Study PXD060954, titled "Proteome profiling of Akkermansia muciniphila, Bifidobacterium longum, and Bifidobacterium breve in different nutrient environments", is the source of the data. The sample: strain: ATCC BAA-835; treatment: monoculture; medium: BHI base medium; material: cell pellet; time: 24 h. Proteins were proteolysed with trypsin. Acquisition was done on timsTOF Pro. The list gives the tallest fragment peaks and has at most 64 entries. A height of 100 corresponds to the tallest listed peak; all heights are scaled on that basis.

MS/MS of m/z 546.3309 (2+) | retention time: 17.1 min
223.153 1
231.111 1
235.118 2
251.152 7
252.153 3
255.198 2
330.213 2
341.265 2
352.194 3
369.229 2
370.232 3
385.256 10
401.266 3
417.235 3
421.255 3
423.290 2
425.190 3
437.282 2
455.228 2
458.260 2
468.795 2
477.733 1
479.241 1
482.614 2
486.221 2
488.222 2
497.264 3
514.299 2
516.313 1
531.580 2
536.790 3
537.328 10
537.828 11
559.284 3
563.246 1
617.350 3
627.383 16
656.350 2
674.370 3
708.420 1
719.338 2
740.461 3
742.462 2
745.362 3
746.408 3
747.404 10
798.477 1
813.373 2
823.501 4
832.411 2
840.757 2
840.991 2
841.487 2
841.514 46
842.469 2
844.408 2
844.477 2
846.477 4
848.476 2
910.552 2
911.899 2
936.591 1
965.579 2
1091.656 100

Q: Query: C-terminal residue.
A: R = arginine.

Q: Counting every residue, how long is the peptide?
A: Number of residues: 9.

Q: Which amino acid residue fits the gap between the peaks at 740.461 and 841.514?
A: gap=101.053; residue=threonine (T); residue mass=101.048

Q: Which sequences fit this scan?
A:
1. HLTLLEPIR (99%)

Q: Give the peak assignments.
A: 223.153 (a2+), 251.152 (b2+), 352.194 (b3+), 385.256 (y3+), 421.255 (y7++), 468.795 (y8-H2O++), 497.264 (y4-NH3+), 514.299 (y4+), 537.328 (parent-H2O++), 537.828 (parent-NH3++), 627.383 (y5+), 740.461 (y6+), 823.501 (y7-H2O+), 841.514 (y7+), 936.591 (y8-H2O+), 1091.656 (parent+)